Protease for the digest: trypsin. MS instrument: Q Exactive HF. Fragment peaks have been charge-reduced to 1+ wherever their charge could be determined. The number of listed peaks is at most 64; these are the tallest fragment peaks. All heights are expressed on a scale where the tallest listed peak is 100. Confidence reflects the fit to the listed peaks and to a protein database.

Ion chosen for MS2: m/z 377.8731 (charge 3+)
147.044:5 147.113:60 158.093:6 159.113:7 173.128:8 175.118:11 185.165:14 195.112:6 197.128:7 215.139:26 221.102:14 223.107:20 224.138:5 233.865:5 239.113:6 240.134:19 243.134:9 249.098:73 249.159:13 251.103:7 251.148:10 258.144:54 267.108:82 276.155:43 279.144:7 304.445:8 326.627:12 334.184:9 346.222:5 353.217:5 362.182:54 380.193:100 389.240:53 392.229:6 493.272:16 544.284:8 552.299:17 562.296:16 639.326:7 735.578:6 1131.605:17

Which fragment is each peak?
147.113 y_1 +K | 276.155 y_2 +E | 389.240 y_3 +L | 552.299 y_4 +Y | 639.326 y_5 +S | 267.108 b_2 +EH | 380.193 b_3 +L | 493.272 b_4 +L | 258.144 y_2-18 | 249.098 b_2-18 | 362.182 b_3-18 | 562.296 b_5-18 | 239.113 a_2 | 1131.605 parent | 215.139 internal-LE-28 | 223.107 internal-SY-28 | 243.134 internal-LE | 251.103 internal-SY | 251.148 internal-HL

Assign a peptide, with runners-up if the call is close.
- EHLLSYLEK (99%)